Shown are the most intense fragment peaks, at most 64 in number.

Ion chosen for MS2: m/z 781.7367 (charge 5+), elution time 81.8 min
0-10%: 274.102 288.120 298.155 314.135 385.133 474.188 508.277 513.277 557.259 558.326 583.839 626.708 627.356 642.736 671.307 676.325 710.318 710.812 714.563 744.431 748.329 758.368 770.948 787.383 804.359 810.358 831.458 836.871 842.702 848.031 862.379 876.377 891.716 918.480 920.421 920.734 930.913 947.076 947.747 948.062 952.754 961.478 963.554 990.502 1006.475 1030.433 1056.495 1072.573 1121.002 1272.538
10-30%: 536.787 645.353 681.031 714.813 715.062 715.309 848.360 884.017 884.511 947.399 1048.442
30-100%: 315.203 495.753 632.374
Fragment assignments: 274.102 = b3, 288.120 = int. ASE, 314.135 = int. PSE, 315.203 = y3, 385.133 = b4-H2O, 474.188 = b5, 508.277 = y10++, 536.787 = y11++, 558.326 = y5, 627.356 = y6-H2O, 645.353 = y6, 671.307 = y20+++, 744.431 = y7, 787.383 = y16++, 810.358 = y24+++, 831.458 = y8, 891.716 = y26+++, 918.480 = y9, 920.421 = y18++, 920.734 = y27+++, 947.399 = b9, 1006.475 = y20++, 1030.433 = b10-H2O, 1048.442 = b10, 1072.573 = y11, 1121.002 = y22++, 1272.538 = y25++
Potential peptides:
  DASEASKEETPSEN(+0.98)GMNN(+0.98)GDHEVASEDGPSSVSKDPAK | 70%
  DASEASKEETPSEN(+0.98)GMN(+0.98)NGDHEVASEDGPSSVSKDPAK | 15%
  DASEASKEETPSENGMN(+0.98)NGDHEVASEDGPSSVSKDPAK selected as M+1 | 5%
  DASEASKEETPSEN(+0.98)GMNNGDHEVASEDGPSSVSKDPAK selected as M+1 | 5%
Observed mass: 3903.647 Da

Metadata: Digested with trypsin. Instrument for these spectra: Q Exactive.